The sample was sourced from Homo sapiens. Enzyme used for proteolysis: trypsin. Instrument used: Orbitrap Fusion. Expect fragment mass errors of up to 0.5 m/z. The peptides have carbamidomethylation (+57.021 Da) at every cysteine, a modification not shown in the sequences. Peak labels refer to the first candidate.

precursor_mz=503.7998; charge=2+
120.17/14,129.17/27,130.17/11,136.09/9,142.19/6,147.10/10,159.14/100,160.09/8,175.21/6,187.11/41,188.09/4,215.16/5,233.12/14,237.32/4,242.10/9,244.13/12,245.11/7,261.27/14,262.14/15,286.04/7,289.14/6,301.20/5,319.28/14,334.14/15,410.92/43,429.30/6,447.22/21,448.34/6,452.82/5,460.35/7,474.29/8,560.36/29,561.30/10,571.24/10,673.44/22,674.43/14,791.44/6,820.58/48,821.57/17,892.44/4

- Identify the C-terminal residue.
  K, that is, lysine.

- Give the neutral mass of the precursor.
  1005.585 Da; that is (m/z − 1.00728) times 2.

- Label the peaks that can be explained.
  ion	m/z
y1 +K	147.10
y5	560.36
y6 +I	673.44
b3 +EFG	334.14
y1-H2O	129.17
y4-H2O(2+)	215.16
b4 or y4	447.22
imm(F)	120.17
y5 13C	561.30

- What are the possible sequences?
  EFGILAKTK - good

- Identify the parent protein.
  Kinetochore-associated protein 1 (KNTC1, P50748), residues 2137 to 2145.